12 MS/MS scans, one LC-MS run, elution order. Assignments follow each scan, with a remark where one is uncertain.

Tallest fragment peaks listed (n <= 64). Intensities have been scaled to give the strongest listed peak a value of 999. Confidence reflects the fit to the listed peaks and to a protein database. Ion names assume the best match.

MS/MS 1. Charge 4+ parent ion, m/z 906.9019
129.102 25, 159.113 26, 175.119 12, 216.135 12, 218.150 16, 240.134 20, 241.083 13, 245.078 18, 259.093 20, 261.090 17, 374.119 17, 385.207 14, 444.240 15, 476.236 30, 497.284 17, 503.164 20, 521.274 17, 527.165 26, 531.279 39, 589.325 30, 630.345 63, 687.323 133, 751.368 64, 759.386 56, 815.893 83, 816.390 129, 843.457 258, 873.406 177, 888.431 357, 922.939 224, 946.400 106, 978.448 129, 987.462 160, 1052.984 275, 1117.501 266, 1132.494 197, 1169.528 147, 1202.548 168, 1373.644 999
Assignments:
| m/z | ion |
|---|---|
| 218.150 | y2+ |
| 476.236 | y4+ |
| 589.325 | y5+ |
| 1373.644 | y12+ |
| 687.323 | y12++ |
| 751.368 | y13++ |
| 815.893 | y14++ |
| 873.406 | y15++ |
| 922.939 | y16++ |
| 987.462 | y17++ |
| 1052.984 | y18++ |
| 1117.501 | y19++ |
| 531.279 | b5+ |
| 630.345 | b6+ |
| 759.386 | b7+ |
| 888.431 | b8+ |
| 1132.494 | b10+ |
| 129.102 | y1-H2O+ |
| 978.448 | y17-H2O++ |
| 385.207 | b4-NH3+ |
| 159.113 | a2+ |
| 216.135 | SK internal |
| 241.083 | EE-H2O internal |
| 245.078 | ED internal |
| 259.093 | EE internal |
| 261.090 | EM internal |
| 374.119 | EED internal |
| 503.164 | EEED internal |
| 816.390 | y14++ isotope |
Assignment: SVSKEVEEEDEEEMEVDEKPEEDEGKIEEAK isolated at M+1
Assignment confidence: almost certain, 99%
Other contenders: -

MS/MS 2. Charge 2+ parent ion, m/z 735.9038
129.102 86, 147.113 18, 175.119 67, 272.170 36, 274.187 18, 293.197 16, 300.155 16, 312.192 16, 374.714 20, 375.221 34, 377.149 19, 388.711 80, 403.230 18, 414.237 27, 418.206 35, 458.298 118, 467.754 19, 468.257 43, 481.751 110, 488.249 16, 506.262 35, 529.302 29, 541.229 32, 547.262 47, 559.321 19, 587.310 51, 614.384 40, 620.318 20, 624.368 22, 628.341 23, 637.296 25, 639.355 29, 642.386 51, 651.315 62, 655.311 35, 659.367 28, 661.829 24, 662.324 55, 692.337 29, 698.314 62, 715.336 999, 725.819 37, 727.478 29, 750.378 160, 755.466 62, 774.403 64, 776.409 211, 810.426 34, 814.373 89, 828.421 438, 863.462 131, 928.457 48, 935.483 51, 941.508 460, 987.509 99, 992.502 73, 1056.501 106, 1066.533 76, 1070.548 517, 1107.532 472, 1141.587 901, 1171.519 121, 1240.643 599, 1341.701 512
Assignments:
| m/z | ion |
|---|---|
| 175.119 | y1+ |
| 418.206 | y3+ |
| 715.336 | y6+ |
| 828.421 | y7+ |
| 941.508 | y8+ |
| 1070.548 | y9+ |
| 1141.587 | y10+ |
| 1240.643 | y11+ |
| 1341.701 | y12+ |
| 529.302 | b5+ |
| 642.386 | b6+ |
| 755.466 | b7+ |
| 698.314 | y6-NH3+ |
| 312.192 | b3-NH3+ |
| 624.368 | b6-H2O+ |
| 614.384 | a6+ |
| 300.155 | VAE internal |
| 541.229 | PAEQD internal |
Assignment: KTVAELIPAEQDR isolated at M+1
Assignment confidence: almost certain, 99%
Other contenders: -

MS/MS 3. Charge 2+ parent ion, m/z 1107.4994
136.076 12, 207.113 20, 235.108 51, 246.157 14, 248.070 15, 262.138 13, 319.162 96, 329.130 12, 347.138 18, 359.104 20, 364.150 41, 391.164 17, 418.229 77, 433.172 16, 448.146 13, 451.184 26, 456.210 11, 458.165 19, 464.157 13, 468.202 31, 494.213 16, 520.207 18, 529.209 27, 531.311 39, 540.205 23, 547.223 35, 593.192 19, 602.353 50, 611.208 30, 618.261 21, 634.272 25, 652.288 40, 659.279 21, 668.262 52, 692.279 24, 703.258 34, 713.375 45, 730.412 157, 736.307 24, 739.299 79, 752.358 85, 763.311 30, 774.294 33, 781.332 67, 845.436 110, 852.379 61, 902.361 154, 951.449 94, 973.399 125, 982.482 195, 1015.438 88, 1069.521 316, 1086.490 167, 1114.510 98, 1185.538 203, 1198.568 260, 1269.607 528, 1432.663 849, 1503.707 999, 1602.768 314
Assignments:
| m/z | ion |
|---|---|
| 262.138 | y2+ |
| 319.162 | y3+ |
| 418.229 | y4+ |
| 531.311 | y5+ |
| 602.353 | y6+ |
| 730.412 | y7+ |
| 845.436 | y8+ |
| 982.482 | y9+ |
| 1069.521 | y10+ |
| 1198.568 | y11+ |
| 1269.607 | y12+ |
| 1432.663 | y13+ |
| 1503.707 | y14+ |
| 752.358 | y14++ |
| 1602.768 | y15+ |
| 235.108 | b2+ |
| 364.150 | b3+ |
| 451.184 | b4+ |
| 611.208 | b5+ |
| 781.332 | b7+ |
| 1015.438 | b9+ |
| 713.375 | y7-NH3+ |
| 433.172 | b4-H2O+ |
| 593.192 | b5-H2O+ |
| 692.279 | b6-H2O+ |
| 763.311 | b7-H2O+ |
| 207.113 | a2+ |
| 248.070 | SC[Carbamidomethyl] internal |
| 329.130 | SC[Carbamidomethyl]V-H2O internal |
| 347.138 | SC[Carbamidomethyl]V internal |
| 448.146 | AESC[Carbamidomethyl] internal |
| 136.076 | imm Y |
Assignment: YAESC[Carbamidomethyl]VAYAESHDQALVGDK isolated at M+1
Assignment confidence: almost certain, 99%
Other contenders: -

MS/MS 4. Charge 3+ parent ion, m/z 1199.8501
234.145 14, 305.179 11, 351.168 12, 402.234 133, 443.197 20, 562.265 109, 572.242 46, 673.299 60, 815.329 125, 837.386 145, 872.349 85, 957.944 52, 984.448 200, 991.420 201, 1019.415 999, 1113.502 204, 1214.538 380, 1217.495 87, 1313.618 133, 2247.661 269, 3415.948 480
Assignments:
| m/z | ion |
|---|---|
| 234.145 | y2+ |
| 305.179 | y3+ |
| 402.234 | y4+ |
| 562.265 | y5+ |
| 837.386 | y7+ |
| 984.448 | y8+ |
| 1113.502 | y9+ |
| 1214.538 | y10+ |
| 1313.618 | y11+ |
| 443.197 | b4+ |
| 572.242 | b5+ |
| 815.329 | b8+ |
| 872.349 | b9+ |
| 1019.415 | b10+ |
| 1217.495 | b12+ |
| 673.299 | y6-NH3+ |
| 991.420 | a10+ |
Assignment: HAAYEGADGFPTSTTSASADTDEVTEFFQC[Carbamidomethyl]PASK isolated at M+2
Assignment confidence: highly likely, 90%
Other contenders: -

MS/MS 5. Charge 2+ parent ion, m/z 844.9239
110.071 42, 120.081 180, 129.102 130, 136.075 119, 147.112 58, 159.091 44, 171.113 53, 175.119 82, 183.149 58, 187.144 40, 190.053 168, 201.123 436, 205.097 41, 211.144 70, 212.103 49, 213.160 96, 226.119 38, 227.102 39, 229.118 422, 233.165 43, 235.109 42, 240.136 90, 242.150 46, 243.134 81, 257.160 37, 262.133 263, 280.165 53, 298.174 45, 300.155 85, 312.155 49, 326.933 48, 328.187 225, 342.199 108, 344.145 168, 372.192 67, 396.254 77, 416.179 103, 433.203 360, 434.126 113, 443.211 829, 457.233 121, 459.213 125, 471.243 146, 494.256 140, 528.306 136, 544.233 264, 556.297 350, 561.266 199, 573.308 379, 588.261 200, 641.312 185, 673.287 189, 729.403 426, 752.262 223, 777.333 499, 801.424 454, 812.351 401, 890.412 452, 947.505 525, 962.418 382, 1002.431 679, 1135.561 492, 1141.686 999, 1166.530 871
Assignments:
| m/z | ion |
|---|---|
| 433.203 | y4+ |
| 561.266 | y5+ |
| 777.333 | y7+ |
| 890.412 | y8+ |
| 229.118 | b2+ |
| 328.187 | b3+ |
| 443.211 | b4+ |
| 556.297 | b5+ |
| 416.179 | y4-NH3+ |
| 544.233 | y5-NH3+ |
| 673.287 | y6-NH3+ |
| 1002.431 | y9-NH3+ |
| 201.123 | a2+ |
| 528.306 | a5+ |
| 342.199 | DLL internal |
| 471.243 | DLLE internal |
Assignment: DIVDLLEISEQKDGN isolated at M+1
Assignment confidence: almost certain, 99%
Other contenders: -

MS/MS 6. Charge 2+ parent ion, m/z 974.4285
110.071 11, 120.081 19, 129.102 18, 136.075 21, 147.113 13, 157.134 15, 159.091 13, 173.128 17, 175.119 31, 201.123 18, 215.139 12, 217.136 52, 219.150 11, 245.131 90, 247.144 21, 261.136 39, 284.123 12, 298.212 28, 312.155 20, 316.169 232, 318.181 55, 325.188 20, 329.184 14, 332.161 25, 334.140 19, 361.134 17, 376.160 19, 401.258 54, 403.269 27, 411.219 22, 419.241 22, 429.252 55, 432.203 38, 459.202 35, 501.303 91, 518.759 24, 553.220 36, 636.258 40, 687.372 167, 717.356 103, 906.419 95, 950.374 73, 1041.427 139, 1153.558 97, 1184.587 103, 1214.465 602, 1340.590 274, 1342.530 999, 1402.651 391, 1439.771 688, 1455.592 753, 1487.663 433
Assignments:
| m/z | ion |
|---|---|
| 175.119 | y1+ |
| 432.203 | y3+ |
| 1340.590 | y11+ |
| 1487.663 | y12+ |
| 361.134 | b4+ |
| 906.419 | b9+ |
| 120.081 | imm F |
| 136.075 | imm Y |
Assignment: TSGDVFGEISLMYDC[Carbamidomethyl]PR isolated at M+1
Assignment confidence: about even, 55%
Other contenders: -

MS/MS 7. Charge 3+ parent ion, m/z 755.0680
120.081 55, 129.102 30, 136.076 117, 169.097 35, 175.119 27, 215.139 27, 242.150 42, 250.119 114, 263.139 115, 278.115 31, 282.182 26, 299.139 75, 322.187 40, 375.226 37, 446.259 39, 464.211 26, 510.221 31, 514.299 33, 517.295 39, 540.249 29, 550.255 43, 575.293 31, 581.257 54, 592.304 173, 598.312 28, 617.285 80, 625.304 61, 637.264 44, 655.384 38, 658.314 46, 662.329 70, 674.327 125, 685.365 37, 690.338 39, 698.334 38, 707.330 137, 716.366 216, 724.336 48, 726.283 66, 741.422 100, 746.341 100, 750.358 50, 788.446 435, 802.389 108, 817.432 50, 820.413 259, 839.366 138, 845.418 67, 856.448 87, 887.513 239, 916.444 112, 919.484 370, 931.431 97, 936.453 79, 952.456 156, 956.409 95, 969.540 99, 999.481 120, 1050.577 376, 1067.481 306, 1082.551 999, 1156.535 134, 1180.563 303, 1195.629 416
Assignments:
| m/z | ion |
|---|---|
| 375.226 | y3+ |
| 446.259 | y4+ |
| 517.295 | y5+ |
| 788.446 | y8+ |
| 887.513 | y9+ |
| 1050.577 | y10+ |
| 931.431 | b9+ |
| 129.102 | y1-H2O+ |
| 698.334 | b7-H2O+ |
| 215.139 | a2+ |
| 136.076 | imm Y |
Assignment: ELDSTAVSQPAIYVASLAAVEK isolated at M+1
Assignment confidence: highly likely, 90%
Other contenders: -

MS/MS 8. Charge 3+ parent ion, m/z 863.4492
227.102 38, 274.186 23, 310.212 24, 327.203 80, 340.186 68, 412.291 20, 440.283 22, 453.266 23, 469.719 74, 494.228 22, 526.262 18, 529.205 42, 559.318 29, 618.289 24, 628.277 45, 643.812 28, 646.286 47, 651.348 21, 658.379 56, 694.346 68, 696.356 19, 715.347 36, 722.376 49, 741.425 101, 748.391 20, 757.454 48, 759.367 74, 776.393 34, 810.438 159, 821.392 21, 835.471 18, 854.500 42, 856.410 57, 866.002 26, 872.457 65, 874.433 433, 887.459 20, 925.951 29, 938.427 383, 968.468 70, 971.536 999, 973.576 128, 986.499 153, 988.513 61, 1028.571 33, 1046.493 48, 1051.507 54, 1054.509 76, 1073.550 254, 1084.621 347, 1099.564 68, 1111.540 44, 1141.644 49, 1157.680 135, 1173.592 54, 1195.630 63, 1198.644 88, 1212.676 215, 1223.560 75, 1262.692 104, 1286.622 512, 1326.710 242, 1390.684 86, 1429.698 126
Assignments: none
Assignment: unassigned

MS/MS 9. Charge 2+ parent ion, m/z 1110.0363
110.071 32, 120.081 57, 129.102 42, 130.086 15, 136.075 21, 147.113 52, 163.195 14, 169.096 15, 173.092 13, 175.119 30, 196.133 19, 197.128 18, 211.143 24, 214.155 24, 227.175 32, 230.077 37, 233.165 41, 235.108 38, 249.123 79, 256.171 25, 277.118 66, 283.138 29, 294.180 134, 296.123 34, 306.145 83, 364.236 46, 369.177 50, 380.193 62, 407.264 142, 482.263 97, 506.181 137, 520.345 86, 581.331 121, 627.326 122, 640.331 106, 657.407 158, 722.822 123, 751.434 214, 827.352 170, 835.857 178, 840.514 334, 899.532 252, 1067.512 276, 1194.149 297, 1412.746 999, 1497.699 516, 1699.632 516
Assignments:
| m/z | ion |
|---|---|
| 147.113 | y1+ |
| 294.180 | y2+ |
| 407.264 | y3+ |
| 520.345 | y4+ |
| 657.407 | y5+ |
| 899.532 | y7+ |
| 1412.746 | y12+ |
| 277.118 | b2+ |
| 506.181 | b4+ |
| 129.102 | y1-H2O+ |
| 130.086 | y1-NH3+ |
| 249.123 | a2+ |
| 364.236 | HLL internal |
| 380.193 | LEH internal |
| 110.071 | imm H |
| 120.081 | imm F |
Assignment: FENDANN[Deamidated]GTAHFLEHLLFK isolated at M+1
Assignment confidence: highly likely, 85%
Other contenders: -

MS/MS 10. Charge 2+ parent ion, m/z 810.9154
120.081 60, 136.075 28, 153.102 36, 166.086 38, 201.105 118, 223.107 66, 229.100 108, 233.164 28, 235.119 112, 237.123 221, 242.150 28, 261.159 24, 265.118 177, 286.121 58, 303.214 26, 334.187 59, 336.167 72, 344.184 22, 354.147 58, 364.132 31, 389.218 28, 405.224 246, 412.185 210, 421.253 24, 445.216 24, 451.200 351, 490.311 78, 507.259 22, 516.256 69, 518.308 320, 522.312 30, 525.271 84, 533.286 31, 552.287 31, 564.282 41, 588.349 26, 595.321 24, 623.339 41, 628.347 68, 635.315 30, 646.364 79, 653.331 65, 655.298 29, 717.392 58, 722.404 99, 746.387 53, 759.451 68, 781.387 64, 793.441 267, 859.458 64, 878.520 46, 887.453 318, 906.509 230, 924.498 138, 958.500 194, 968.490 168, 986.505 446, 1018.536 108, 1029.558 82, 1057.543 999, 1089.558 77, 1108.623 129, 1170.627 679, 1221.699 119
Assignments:
| m/z | ion |
|---|---|
| 166.086 | y1+ |
| 223.107 | y2+ |
| 354.147 | y3+ |
| 451.200 | y4+ |
| 564.282 | y5+ |
| 635.315 | y6+ |
| 968.490 | y9+ |
| 265.118 | b2+ |
| 412.185 | b3+ |
| 525.271 | b4+ |
| 653.331 | b5+ |
| 986.505 | b8+ |
| 1057.543 | b9+ |
| 1170.627 | b10+ |
| 507.259 | b4-H2O+ |
| 237.123 | a2+ |
| 201.105 | PM-CO internal |
| 229.100 | PM internal |
| 233.164 | FL-CO internal |
| 235.119 | PH internal |
| 242.150 | LQ internal |
| 261.159 | FL internal |
| 286.121 | PMG internal |
| 334.187 | PHV internal |
| 389.218 | FLQ internal |
| 405.224 | PHVA internal |
| 421.253 | HVAI internal |
| 518.308 | PHVAI internal |
| 120.081 | imm F |
| 136.075 | imm Y |
Assignment: TYFLQPHVAIPMGF
Assignment confidence: almost certain, 99%
Other contenders: -

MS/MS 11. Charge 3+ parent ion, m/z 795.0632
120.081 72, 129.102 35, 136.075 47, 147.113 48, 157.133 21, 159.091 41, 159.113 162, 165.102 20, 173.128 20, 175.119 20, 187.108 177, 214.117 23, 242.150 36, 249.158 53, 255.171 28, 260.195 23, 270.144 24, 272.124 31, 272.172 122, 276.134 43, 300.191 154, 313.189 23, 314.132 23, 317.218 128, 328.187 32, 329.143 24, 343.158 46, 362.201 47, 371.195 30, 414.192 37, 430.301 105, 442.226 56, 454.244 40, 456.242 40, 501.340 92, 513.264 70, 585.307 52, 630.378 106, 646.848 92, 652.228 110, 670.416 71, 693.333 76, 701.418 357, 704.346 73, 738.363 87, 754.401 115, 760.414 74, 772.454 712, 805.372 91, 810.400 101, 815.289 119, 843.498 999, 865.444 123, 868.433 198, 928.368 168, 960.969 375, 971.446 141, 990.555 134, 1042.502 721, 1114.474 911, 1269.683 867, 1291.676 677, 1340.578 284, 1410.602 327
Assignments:
| m/z | ion |
|---|---|
| 147.113 | y1+ |
| 260.195 | y2+ |
| 317.218 | y3+ |
| 159.113 | y3++ |
| 430.301 | y4+ |
| 501.340 | y5+ |
| 630.378 | y6+ |
| 701.418 | y7+ |
| 772.454 | y8+ |
| 843.498 | y9+ |
| 960.969 | y18++ |
| 1042.502 | y19++ |
| 187.108 | b2+ |
| 300.191 | b3+ |
| 1114.474 | b9+ |
| 1340.578 | b11+ |
| 129.102 | y1-H2O+ |
| 214.117 | NV internal |
| 242.150 | ALG internal |
| 272.124 | AAE internal |
| 314.132 | PES internal |
| 329.143 | DNV internal |
| 343.158 | AAAE internal |
| 371.195 | EALG internal |
| 136.075 | imm Y |
| 159.091 | imm W |
Assignment: SVIYWDNVDPESIAAAEALGIK with a sodium ion in place of a proton (+21.982 Da); the site is not settled
Assignment confidence: highly likely, 90%
Other contenders: -

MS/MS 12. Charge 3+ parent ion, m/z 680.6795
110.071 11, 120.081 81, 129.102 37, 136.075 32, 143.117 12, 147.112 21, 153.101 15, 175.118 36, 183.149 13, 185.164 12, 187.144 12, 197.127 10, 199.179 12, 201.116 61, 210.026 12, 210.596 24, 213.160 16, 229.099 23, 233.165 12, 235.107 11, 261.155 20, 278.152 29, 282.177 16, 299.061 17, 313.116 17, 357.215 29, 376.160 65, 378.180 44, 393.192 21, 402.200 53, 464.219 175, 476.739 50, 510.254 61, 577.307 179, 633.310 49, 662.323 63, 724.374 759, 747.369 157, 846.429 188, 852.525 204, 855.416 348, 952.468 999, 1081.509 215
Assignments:
| m/z | ion |
|---|---|
| 175.118 | y1+ |
| 393.192 | y2+ |
| 464.219 | y3+ |
| 577.307 | y4+ |
| 724.374 | y5+ |
| 855.416 | y6+ |
| 952.468 | y7+ |
| 476.739 | y7++ |
| 1081.509 | y8+ |
| 357.215 | b3+ |
| 747.369 | b6+ |
| 846.429 | b7+ |
| 376.160 | y2-NH3+ |
| 185.164 | VL-CO internal |
| 213.160 | VL internal |
| 229.099 | PM internal |
| 120.081 | imm F |
Assignment: LKDFENVLEPMFLAW[Dioxidation]R
Assignment confidence: highly likely, 90%
Other contenders: -

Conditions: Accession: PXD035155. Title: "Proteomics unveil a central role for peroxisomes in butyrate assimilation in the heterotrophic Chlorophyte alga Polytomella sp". The origin of the sample is Polytomella sp. SAG 198.80. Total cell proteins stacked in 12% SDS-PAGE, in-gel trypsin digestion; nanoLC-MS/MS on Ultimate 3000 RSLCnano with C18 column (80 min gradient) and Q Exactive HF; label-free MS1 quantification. Sample conditions: strain: SAG 198.80; material: cells; medium: HBP medium with butyrate (1 gC/L); time: exponential growth phase. Proteins were cut into peptides with trypsin. Acquisition instrument: Q Exactive HF.